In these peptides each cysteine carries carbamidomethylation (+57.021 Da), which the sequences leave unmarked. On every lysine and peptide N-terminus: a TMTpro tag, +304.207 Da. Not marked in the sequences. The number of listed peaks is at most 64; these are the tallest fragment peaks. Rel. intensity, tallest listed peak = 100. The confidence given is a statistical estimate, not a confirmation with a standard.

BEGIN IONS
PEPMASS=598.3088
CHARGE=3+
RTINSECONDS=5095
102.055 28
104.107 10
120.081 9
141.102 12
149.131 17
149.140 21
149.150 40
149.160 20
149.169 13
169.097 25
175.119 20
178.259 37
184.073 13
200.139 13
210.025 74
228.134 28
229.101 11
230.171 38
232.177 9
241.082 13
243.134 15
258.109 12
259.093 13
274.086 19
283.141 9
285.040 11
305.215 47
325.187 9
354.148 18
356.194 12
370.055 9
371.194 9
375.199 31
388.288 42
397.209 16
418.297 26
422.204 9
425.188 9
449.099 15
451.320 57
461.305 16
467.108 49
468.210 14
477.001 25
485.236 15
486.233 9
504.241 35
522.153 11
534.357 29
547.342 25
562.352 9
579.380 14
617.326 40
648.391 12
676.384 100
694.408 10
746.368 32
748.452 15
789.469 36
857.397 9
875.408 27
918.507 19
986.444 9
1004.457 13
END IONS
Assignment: IEELEEEIEAER
How sure: 50%
Competing matches: IEELEEELEAER (50%)
I/L variants: identical fragment masses.
Measured neutral mass: 1791.905 Da
Annotation, assuming the first: 676.38 b3+ | 305.22 cleaved tag | 617.33 y5+ | 789.47 b4+ | 504.24 y4+ | 746.37 y6+ | 375.20 y3+ | 102.06 immonium E | 875.41 y7+ | 418.30 b1+ | 547.34 b2+ | 175.12 y1+ | 918.51 b5+ | 1004.46 y8+ | 648.39 a3+ | 986.44 y8-H2O+ | 857.40 y7-H2O+ | 486.23 y4-H2O+

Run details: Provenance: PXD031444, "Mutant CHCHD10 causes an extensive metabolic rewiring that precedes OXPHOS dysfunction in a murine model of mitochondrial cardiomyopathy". Biological source: Mus musculus. Digestion: trypsin. Mass spectrometer Orbitrap Fusion Lumos, fragmentation HCD.